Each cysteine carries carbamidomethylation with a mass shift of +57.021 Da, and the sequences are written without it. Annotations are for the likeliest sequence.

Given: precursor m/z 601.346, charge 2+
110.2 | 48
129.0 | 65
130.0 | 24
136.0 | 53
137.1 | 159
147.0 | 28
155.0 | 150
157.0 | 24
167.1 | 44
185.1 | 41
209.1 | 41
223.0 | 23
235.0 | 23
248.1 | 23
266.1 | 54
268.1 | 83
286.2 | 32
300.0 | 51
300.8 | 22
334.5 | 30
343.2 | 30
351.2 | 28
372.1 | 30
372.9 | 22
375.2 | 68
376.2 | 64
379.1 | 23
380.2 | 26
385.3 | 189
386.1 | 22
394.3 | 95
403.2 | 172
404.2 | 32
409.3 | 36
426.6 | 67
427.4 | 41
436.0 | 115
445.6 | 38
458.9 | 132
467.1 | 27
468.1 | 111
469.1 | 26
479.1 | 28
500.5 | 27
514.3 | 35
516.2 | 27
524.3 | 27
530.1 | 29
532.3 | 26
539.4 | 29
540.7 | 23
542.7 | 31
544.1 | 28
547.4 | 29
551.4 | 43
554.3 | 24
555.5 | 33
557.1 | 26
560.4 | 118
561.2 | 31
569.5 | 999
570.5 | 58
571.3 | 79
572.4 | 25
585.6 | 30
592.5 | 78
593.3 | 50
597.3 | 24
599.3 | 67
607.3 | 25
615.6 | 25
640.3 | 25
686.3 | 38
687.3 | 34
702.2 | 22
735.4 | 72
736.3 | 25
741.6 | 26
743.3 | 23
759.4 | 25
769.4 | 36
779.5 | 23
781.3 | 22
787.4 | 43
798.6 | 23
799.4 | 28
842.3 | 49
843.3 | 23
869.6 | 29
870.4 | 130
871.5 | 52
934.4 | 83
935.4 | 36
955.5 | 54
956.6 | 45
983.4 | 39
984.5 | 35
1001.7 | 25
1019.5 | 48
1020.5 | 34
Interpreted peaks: 155.0: y(1) | 268.1: y(2) | 516.2: y(4) | 702.2: y(6) | 799.4: y(7) | 266.1: b(2) | 403.2: b(3) | 599.3: b(5) | 686.3: b(6) | 787.4: b(7) | 394.3: b(7)²⁺ | 934.4: b(8) | 137.1: y(1)-H2O | 248.1: b(2)-H2O | 769.4: b(7)-H2O | 375.2: a(3) | 385.3: b(3)-H2O or b(7)-H2O²⁺ | 404.2: b(3) M+1 | 935.4: b(8) M+1
Putative peptide: R(+10.01)VHPVSTM(+15.99)IK(+8.01)
Est. probability: 99%
Mods: a heavy SILAC label on R1, oxidation on M8 and a heavy SILAC label on K10 | Formula: C39[13C]12H90N10[15N]6O14S | Protein's organism: Homo sapiens | Neutral mass: 1200.677 Da | Stretches of unproven order: R1-V2

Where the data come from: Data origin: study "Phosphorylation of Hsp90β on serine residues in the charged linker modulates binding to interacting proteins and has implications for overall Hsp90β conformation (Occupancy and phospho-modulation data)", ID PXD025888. Source species: Homo sapiens. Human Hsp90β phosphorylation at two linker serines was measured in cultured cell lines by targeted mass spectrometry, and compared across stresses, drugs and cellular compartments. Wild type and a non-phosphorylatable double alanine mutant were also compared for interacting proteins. These spectra were measured on Orbitrap Fusion. Expect fragment mass errors of up to 0.5 m/z.